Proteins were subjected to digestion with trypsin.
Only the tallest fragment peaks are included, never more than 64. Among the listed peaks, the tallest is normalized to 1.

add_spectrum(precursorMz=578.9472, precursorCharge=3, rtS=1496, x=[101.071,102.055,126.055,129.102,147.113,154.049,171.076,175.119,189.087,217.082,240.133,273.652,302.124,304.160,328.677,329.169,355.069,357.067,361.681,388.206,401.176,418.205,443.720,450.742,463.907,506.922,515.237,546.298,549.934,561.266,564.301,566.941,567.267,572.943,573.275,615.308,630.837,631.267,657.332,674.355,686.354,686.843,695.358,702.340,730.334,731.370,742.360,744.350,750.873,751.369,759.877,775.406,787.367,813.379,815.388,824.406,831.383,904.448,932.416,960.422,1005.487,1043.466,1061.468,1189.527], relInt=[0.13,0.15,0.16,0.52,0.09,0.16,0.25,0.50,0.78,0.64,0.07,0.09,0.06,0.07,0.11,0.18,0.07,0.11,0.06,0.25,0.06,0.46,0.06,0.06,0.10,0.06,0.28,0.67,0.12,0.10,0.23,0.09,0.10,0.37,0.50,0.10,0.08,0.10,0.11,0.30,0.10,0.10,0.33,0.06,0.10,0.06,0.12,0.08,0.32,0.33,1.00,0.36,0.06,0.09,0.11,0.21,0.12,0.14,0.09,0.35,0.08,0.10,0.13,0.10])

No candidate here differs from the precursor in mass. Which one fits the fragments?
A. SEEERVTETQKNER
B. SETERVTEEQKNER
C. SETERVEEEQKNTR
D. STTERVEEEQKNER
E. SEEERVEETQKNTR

Option A: SEEERVTETQKNER.

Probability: 99%
Peak labels: Imm-Q at 101.071, Imm-E at 102.055, y1 at 175.119, a2 at 189.087, b2 at 217.082, y4^2+ at 273.652, y2 at 304.160, y5-18^2+ at 328.677, y5-17^2+ at 329.169, y6^2+ at 388.206, y3-17 at 401.176, y3 at 418.205, y7-18^2+ at 443.720, y11^3+ at 463.907, y12^3+ at 506.922, y4 at 546.298, y13^3+ at 549.934, parent-18^3+ at 572.943, parent-17^3+ at 573.275, y10^2+ at 630.837, b5 at 631.267, y5-17 at 657.332, y5 at 674.355, y11-18^2+ at 686.354, y11-17^2+ at 686.843, y11^2+ at 695.358, a6 at 702.340, b6 at 730.334, y12-18^2+ at 750.873, y12-17^2+ at 751.369, y12^2+ at 759.877, y6 at 775.406, b7-18 at 813.379, y13-18^2+ at 815.388, y13^2+ at 824.406, b7 at 831.383, y7 at 904.448, b8 at 960.422, y8 at 1005.487, b9-18 at 1043.466, b9 at 1061.468, b10 at 1189.527